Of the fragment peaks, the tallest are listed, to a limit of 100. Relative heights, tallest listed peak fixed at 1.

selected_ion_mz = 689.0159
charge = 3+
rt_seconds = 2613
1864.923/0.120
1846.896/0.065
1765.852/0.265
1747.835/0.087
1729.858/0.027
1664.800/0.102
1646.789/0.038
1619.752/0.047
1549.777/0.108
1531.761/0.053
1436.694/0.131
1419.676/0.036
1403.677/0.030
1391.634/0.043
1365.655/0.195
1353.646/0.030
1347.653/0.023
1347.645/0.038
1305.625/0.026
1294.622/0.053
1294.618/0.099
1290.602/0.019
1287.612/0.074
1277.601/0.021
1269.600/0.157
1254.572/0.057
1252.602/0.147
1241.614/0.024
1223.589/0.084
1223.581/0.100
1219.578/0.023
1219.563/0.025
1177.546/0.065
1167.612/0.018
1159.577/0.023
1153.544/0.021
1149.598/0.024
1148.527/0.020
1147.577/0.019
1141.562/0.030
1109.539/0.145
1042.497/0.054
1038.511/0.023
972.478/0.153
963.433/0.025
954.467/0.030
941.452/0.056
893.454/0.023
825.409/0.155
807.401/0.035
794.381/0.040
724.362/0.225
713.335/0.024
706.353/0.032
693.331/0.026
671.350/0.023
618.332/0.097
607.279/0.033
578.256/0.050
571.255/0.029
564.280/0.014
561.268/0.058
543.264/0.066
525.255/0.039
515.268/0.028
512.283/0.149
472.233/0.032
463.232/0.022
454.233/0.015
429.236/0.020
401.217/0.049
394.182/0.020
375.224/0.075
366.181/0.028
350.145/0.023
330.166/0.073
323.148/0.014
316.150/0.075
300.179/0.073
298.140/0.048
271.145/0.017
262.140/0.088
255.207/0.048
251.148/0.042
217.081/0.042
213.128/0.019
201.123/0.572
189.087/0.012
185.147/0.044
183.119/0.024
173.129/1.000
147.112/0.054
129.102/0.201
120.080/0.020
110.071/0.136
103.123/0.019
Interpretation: SLVTDLAAANHFTPDHLDK - 0.99
Mods: none; Theoretical neutral mass: 2064.0276 Da; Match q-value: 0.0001; Neutral mass: 2064.026 Da; Residues the ladder does not order: S1-L2, P14-D15
Peak identities:
m/z 147.112: y1
m/z 262.140: y2
m/z 375.224: y3
m/z 512.283: y4
m/z 724.362: y6
m/z 825.409: y7
m/z 972.478: y8
m/z 1109.539: y9
m/z 1223.581: y10
m/z 1294.618: y11
m/z 1365.655: y12
m/z 1436.694: y13
m/z 1549.777: y14
m/z 1664.800: y15
m/z 1765.852: y16
m/z 1864.923: y17
m/z 201.123: b2
m/z 671.350: b13++
m/z 129.102: y1-H2O
m/z 706.353: y6-H2O
m/z 807.401: y7-H2O
m/z 954.467: y8-H2O
m/z 1277.601: y11-NH3
m/z 1347.645: y12-H2O
m/z 1419.676: y13-NH3
m/z 1531.761: y14-H2O
m/z 1646.789: y15-H2O
m/z 1747.835: y16-H2O
m/z 1846.896: y17-H2O
m/z 893.454: b17-H2O++
m/z 173.129: a2
m/z 189.087: int(TD-CO)
m/z 217.081: int(TD)
m/z 251.148: int(HL)
m/z 298.140: int(VTD-H2O)
m/z 316.150: int(VTD)
m/z 323.148: int(ANH)
m/z 330.166: int(TDL)
m/z 350.145: int(PDH)
m/z 394.182: int(AANH)
m/z 429.236: int(LVTD)
m/z 463.232: int(PDHL)
m/z 578.256: int(PDHLD)
m/z 110.071: immonium H
m/z 120.080: immonium F

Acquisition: The protease here was trypsin.